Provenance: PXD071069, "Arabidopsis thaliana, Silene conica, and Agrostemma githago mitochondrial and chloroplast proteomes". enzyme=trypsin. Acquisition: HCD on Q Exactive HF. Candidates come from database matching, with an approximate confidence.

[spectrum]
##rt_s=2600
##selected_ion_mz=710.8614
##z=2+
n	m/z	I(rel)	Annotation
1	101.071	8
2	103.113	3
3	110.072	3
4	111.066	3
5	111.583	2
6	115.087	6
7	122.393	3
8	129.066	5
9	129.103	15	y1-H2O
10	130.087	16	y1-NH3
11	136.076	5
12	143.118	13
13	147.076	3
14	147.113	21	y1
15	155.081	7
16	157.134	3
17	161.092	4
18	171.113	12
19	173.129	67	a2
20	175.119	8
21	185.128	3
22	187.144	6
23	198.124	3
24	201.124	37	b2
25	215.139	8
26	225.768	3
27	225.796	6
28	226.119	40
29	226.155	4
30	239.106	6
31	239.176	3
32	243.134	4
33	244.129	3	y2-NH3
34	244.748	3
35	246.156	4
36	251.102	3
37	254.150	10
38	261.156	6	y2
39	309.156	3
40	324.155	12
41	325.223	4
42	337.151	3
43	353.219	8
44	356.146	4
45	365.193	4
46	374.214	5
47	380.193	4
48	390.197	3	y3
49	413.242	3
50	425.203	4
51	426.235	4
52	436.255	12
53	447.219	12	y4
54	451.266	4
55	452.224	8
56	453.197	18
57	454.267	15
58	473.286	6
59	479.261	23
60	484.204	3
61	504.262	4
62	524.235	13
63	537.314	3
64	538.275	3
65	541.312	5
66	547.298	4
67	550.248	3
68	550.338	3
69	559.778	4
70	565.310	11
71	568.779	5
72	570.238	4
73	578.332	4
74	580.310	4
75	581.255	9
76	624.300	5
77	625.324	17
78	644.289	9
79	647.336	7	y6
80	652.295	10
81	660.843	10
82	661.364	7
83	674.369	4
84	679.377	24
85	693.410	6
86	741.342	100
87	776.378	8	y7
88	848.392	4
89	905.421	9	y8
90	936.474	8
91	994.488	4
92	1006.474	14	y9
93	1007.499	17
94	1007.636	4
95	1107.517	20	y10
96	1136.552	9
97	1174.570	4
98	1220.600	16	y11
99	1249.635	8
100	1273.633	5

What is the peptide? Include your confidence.
TVLTTEESIGENK
Assignment confidence: high

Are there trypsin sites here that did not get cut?
No site was missed.